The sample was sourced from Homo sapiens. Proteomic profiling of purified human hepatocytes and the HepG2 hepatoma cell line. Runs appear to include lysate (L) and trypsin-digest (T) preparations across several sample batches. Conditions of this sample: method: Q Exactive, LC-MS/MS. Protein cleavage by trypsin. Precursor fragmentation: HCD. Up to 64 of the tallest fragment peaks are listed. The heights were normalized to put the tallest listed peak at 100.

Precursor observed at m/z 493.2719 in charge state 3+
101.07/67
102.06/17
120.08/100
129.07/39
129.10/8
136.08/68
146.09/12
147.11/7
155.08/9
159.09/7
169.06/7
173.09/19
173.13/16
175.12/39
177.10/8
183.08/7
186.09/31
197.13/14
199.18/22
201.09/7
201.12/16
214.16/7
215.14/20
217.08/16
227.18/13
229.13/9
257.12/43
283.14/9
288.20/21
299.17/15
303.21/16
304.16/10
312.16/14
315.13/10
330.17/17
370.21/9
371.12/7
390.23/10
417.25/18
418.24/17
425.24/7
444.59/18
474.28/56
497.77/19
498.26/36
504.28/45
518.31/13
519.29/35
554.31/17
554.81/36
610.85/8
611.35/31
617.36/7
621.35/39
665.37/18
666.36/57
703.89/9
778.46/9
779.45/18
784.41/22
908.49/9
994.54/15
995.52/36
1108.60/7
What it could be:
* AGQLISELFTN[Deamidated]RK: 99%
Formula: C65H108N18O21; Calculated monoisotopic mass: 1476.7936 Da; Intensity explained: 57%; Residues the ladder does not order: none
Ions assigned:
101.07	a2
102.06	imm E
120.08	imm F
129.07	b2
129.10	y1-H2O
147.11	y1
173.13	internal IS-CO
186.09	internal GQ
199.18	internal LI-CO
201.12	internal IS
217.08	internal SE
227.18	internal LI
229.13	a3
257.12	b3
299.17	internal GQL
303.21	y2
312.16	internal ISE-H2O
330.17	internal ISE
370.21	b4
390.23	y6 2+
418.24	y3
498.26	y8 2+
519.29	y4
554.81	y9 2+
611.35	y10 2+
666.36	y5
703.89	y12 2+
779.45	y6
908.49	y7
995.52	y8
1108.60	y9